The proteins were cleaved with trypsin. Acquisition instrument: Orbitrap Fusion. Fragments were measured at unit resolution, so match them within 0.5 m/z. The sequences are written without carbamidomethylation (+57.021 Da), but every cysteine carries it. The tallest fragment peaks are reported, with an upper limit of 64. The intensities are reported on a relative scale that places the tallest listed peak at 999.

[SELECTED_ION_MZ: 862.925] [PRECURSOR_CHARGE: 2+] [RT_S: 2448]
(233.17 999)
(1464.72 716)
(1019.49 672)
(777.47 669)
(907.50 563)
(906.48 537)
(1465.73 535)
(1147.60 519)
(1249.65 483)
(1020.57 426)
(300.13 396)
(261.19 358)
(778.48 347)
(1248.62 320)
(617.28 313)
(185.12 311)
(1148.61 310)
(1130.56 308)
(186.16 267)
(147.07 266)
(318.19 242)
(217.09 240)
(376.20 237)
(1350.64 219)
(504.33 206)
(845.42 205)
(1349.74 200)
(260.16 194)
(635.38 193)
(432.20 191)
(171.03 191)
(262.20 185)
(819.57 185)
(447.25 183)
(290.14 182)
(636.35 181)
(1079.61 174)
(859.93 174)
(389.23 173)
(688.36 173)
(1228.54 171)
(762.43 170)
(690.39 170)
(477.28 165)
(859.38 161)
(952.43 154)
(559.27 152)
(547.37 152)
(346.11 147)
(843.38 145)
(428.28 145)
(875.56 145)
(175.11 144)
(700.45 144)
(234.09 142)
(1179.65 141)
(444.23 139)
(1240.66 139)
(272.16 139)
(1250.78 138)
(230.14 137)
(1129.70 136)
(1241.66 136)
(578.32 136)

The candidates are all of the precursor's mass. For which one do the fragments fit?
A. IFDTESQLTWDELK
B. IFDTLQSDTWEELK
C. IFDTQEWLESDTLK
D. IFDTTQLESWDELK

D

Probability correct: 99%
Marked peaks: [(233.17, "a2"), (1464.72, "y12"), (1019.49, "y8"), (777.47, "y6"), (906.48, "y7"), (1147.60, "y9"), (1020.57, "y8 isotope"), (261.19, "b2"), (778.48, "y6 isotope"), (1248.62, "y10"), (1148.61, "y9 isotope"), (1130.56, "y9-NH3"), (147.07, "y1"), (376.20, "b3"), (504.33, "y4"), (1349.74, "y11"), (260.16, "y2"), (819.57, "b7"), (389.23, "y3"), (688.36, "b6-H2O"), (690.39, "y5"), (477.28, "b4"), (578.32, "b5")]